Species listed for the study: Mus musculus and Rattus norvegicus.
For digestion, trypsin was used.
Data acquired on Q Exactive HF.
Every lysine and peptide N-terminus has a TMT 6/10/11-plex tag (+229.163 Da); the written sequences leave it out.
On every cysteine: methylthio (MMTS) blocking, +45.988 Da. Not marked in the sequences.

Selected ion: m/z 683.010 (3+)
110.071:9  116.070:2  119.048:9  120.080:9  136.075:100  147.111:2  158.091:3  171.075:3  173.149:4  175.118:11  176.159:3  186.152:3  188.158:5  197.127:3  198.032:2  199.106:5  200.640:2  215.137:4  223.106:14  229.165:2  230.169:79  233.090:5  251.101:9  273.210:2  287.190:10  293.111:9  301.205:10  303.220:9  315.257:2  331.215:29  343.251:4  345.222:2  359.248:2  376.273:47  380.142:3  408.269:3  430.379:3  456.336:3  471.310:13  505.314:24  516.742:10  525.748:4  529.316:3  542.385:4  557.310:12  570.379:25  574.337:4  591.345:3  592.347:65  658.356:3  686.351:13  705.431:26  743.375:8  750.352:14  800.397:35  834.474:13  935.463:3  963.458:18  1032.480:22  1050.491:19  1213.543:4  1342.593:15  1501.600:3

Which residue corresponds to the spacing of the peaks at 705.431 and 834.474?
A difference of 129.043 is observed; it matches glutamate (E), residue mass 129.043.

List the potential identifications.
TPEEGGYSYEISEK 0.99

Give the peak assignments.
136.075: imm. Y
223.106: YS-28 internal
230.169: intact tag
233.090: YS-18 internal
251.101: YS internal
293.111: YE internal
303.220: a1
331.215: b1
359.248: y1-17
376.273: y1
380.142: SYE internal
505.314: y2
529.316: a3
557.310: b3
574.337: y3-18
592.347: y3
658.356: a4
686.351: b4
705.431: y4
743.375: b5
800.397: b6
834.474: y5
935.463: a7
963.458: b7
1032.480: b8-18
1050.491: b8
1213.543: b9
1342.593: b10

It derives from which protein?
Microtubule-associated protein 1B (Map1b, P14873, Mus musculus), residues 1945 to 1958 (not unique: other genes encoding it, 1).